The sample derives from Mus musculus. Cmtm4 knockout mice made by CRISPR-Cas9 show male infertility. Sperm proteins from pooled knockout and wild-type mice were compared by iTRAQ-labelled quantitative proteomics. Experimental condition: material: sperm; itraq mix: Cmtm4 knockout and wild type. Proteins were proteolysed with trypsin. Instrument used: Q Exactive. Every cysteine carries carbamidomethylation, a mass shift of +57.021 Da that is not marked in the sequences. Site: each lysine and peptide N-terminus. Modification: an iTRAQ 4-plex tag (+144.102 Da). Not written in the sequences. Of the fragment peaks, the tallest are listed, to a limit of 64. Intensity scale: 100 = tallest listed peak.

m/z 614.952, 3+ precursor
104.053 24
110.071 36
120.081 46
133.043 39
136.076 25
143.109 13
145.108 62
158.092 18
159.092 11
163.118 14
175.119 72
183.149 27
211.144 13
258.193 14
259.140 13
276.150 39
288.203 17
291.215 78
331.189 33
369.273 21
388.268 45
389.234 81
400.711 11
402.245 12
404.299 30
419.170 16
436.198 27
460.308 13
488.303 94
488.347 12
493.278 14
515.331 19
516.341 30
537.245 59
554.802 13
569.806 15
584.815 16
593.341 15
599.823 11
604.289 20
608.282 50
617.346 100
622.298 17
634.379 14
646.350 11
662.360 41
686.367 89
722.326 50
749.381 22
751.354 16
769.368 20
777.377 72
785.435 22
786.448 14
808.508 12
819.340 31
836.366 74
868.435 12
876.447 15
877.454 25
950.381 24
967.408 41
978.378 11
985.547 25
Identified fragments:
- y1 +R, 175.119
- y3 +CT, 436.198
- y4 +T, 537.245
- y5 +A, 608.282
- y6 +N, 722.326
- y7 +N, 836.366
- y8 +M, 967.408
- b1 +M, 276.150
- b2 +I, 389.234
- b3 +V, 488.303
- b4 +E, 617.346
- b5 +C, 777.377
- b6 +V, 876.447
- y1-NH3, 158.092
- y2-NH3, 259.140
- y3-NH3, 419.170
- y7-NH3, 819.340
- y8-NH3, 950.381
- a3, 460.308
- a5, 749.381
- imm M, 104.053
- imm C(cam), 133.043
- tag ion, 145.108
Call: MIVECVMNNATCTR
P(correct): 0.99
PTMs: only the fixed ones; Theoretical neutral mass: 1841.8378 Da; Share of listed intensity explained: 52%; Protein match: Fatty acid-binding protein 5 (Fabp5, Q05816)